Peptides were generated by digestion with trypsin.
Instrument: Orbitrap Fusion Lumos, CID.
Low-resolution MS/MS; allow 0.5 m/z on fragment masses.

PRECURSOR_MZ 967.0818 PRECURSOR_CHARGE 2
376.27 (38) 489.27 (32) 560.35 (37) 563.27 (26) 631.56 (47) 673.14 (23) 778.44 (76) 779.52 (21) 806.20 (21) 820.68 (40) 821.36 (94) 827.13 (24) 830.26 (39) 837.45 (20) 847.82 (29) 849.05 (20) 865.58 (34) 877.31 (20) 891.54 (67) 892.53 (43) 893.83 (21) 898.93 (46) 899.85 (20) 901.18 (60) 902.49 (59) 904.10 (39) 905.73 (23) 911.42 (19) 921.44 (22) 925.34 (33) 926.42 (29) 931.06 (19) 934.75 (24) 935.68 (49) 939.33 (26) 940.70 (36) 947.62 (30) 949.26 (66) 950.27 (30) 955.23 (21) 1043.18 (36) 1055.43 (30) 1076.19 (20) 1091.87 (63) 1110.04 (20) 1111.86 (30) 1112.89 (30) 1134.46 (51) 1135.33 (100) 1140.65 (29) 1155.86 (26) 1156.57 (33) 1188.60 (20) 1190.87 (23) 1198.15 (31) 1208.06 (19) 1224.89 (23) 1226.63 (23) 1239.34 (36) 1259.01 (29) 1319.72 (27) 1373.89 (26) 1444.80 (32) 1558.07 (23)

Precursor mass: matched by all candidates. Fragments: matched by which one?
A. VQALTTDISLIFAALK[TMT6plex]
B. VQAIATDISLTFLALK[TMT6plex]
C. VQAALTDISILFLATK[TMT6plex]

Choice A, VQALTTDISLIFAALK[TMT6plex].

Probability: 99%
Fragment matches: y1 (376.27), y2 (489.27), y3 (560.35), y4 (631.56), y5 (778.44), y6 (891.54), y10 (1319.72), b14 (1444.80), b9-18 (911.42), y5 isotope (779.52), y6 isotope (892.53)